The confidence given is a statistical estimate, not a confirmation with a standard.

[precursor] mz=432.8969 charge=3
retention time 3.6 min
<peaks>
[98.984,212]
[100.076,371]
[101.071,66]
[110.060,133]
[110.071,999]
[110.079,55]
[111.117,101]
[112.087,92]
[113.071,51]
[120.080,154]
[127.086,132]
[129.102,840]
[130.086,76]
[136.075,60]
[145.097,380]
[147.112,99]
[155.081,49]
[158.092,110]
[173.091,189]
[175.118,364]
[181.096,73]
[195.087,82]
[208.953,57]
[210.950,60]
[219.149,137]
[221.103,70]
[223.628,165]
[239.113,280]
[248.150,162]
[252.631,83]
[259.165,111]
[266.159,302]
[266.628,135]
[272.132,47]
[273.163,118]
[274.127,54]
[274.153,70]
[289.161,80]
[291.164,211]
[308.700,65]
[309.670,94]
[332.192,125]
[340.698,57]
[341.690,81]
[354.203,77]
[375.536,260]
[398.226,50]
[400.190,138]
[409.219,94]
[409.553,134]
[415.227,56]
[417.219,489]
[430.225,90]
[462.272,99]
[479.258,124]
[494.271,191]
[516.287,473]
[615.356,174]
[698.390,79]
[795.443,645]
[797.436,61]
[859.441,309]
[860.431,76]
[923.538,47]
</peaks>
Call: ATHKPM[Oxidation]VVQNR [high, 99%]
Modified residues: oxidation on M6
Chemical formula: C54H93N19O16S
Mass error: -6.1 ppm
Explained intensity: 52%
Organism: Nitrospira moscoviensis
Residues whose order the peaks leave open: P5-M6
Fragment ions: 101.071: imm Q, 110.071: imm H, 112.087: imm R-NH3, 145.097: a2, 155.081: b2-H2O, 158.092: y1-NH3, 173.091: b2, 175.118: y1, 272.132: y2-NH3, 289.161: y2, 375.536: y9 3+, 398.226: y7-CH4SO 2+, 400.190: y3-NH3, 409.219: y10 3+, 409.553: y10 3+ iso1, 417.219: y3, 430.225: y7 2+, 462.272: y8-CH4SO 2+, 494.271: y8 2+, 516.287: y4, 615.356: y5, 698.390: y6-CH4SO, 795.443: y7-CH4SO, 859.441: y7, 923.538: y8-CH4SO

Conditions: This one is from Nitrospira moscoviensis. The sample: run type: fraction series; strain: M-1; genome: NZ_CP011801.1; material: cells; medium: NOB mineral salts medium with nitrite; setting: membrane bioreactor, steady state; extract: soluble protein fraction, high pH reversed-phase fractionated; fraction: high pH fraction 3. Protease for the digest: trypsin. The measurements were made on Q Exactive.